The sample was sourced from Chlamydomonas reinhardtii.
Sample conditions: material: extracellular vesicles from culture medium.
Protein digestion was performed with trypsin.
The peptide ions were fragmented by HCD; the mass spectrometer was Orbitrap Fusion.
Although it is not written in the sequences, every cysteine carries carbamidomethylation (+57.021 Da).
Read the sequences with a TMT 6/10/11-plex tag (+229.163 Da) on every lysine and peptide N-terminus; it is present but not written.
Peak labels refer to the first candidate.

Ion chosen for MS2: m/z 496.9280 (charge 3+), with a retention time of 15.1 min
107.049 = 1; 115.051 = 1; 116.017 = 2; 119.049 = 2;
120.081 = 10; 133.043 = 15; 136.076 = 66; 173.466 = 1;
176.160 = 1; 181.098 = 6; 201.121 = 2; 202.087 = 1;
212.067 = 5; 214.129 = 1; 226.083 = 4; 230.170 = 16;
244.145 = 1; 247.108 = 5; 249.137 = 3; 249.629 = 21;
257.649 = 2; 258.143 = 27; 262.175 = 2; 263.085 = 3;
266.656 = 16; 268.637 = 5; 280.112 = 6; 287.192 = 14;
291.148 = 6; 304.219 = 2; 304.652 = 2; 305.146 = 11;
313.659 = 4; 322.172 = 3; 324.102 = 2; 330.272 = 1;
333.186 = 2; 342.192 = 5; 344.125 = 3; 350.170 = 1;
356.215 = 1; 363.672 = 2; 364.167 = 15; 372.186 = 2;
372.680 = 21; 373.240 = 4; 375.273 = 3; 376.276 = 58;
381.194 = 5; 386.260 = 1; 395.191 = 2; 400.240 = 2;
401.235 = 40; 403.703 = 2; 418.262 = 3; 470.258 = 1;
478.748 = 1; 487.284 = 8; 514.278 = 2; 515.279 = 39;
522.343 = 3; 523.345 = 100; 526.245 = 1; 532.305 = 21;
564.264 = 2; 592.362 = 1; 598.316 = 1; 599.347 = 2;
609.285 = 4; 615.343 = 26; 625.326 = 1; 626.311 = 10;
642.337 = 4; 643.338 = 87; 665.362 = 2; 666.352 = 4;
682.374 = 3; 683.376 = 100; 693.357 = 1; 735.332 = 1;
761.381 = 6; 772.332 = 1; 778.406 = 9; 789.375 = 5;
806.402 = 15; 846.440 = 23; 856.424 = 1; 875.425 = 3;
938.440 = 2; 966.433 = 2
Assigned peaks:
ion	m/z
y1 +K	376.276
y2 +F	523.345
y2++	262.175
y3 +C	683.376
y3++	342.192
y4 +Y	846.440
b1 +G	287.192
b2 +N	401.235
b3 +N	515.279
b4 +Q	643.338
b5 +Y	806.402
b6 +C	966.433
y3-H2O	665.362
y3-NH3	666.352
b4-H2O	625.326
b4-NH3	626.311
b5-NH3	789.375
a2	373.240
a3	487.284
a4	615.343
a5	778.406
a6	938.440
internal-YC	324.102
immonium F	120.081
immonium C(cam)	133.043
immonium Y	136.076
cleaved tag	230.170
Call: GNNQYCFK
Assignment confidence: 99%
PTMs: only the fixed ones | Mass error: +1.7 ppm | Explained intensity: 71% | Bonds covered: 7 of 7 | Measured neutral mass: 1487.762 Da